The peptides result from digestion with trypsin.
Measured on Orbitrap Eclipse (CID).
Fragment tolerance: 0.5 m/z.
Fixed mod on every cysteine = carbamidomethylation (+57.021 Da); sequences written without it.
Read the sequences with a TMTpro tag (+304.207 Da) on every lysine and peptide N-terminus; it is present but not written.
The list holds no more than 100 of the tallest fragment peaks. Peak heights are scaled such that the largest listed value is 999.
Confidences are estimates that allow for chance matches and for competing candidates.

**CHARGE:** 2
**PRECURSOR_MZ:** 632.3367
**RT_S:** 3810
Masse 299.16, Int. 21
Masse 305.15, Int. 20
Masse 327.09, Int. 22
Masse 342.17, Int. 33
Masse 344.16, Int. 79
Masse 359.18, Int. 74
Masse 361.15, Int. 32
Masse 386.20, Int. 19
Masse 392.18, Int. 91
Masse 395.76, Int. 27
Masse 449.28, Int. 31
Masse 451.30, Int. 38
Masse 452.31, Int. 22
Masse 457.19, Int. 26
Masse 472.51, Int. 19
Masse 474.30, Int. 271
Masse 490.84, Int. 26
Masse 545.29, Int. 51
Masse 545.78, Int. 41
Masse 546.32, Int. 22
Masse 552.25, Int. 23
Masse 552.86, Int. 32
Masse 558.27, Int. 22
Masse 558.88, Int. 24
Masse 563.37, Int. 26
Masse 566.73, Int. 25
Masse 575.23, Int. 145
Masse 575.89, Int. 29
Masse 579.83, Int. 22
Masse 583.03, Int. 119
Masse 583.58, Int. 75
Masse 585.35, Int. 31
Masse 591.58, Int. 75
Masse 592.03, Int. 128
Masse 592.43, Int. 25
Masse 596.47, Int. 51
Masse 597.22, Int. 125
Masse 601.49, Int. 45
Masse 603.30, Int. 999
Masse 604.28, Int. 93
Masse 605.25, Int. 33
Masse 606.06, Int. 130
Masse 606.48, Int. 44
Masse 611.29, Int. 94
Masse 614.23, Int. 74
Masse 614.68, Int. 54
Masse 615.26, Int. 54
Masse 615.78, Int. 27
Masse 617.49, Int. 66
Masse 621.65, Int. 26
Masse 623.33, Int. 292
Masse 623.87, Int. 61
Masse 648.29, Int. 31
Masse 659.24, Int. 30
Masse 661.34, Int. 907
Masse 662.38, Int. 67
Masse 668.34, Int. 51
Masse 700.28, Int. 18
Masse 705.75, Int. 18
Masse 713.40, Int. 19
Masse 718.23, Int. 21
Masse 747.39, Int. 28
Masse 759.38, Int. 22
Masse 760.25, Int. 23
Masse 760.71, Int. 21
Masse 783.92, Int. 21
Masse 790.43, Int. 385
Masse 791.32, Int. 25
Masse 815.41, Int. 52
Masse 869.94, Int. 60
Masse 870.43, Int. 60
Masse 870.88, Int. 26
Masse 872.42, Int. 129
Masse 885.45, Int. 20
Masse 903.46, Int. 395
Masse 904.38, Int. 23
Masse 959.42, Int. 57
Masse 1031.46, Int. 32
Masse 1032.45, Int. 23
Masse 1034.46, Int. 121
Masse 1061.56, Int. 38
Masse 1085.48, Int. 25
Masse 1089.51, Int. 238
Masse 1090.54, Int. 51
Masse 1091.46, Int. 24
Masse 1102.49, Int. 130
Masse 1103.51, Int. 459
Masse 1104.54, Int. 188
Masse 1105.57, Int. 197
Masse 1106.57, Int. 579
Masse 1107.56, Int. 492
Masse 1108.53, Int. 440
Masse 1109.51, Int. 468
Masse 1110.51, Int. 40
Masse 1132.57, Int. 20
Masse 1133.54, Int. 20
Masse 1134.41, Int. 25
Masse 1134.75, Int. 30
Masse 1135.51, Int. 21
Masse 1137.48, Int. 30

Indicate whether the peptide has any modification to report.
No modifications to list.

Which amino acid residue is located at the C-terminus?
Arginine [R].

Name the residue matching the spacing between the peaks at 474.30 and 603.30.
Delta = 129.00; match: glutamate (E) (residue mass 129.04).

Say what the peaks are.
344.16: y_2-NH3+, 361.15: y_2+, 392.18: b_1+, 449.28: b_2+, 457.19: y_3-NH3+, 474.30: y_3+, 546.32: b_3+, 585.35: y_4-H2O+, 603.30: y_4+, 604.28: y_4+ isotope, 623.33: p-H2O++, 661.34: b_4+, 662.38: b_4+ isotope, 700.28: y_5-H2O+, 790.43: b_5+, 791.32: b_5+ isotope, 815.41: y_6+, 872.42: y_7+, 885.45: b_6-H2O+, 903.46: b_6+, 904.38: b_6+ isotope, 1061.56: a_7+, 1089.51: b_7+, 1090.54: b_7+ isotope

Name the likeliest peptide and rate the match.
SGPDELWR
Confidence: confident
Alternative assignments: nothing close

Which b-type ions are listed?
b1, b2, b3, b4, b5, b6 and b7.